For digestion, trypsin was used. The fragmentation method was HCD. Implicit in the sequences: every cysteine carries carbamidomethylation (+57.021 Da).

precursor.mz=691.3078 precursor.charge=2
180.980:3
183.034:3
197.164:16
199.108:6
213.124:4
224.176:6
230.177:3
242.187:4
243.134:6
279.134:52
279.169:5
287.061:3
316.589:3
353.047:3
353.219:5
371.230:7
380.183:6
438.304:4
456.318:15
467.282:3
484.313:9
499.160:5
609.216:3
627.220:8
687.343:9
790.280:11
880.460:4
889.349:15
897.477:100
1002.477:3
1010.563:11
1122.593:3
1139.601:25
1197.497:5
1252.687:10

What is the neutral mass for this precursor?
By the relation M = (m/z − 1.00728) × 2, M is 1380.601 Da.

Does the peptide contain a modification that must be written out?
None to report.

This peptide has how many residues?
The peptide has 11 residues.

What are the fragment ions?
[(279.134, "y2"), (380.183, "y3"), (499.160, "b4"), (627.220, "b5"), (790.280, "b6"), (889.349, "b7"), (609.216, "b5-H2O")]

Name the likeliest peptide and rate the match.
MDHDQYVITPY
Probability correct: 0.99

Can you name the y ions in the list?
y2 and y3.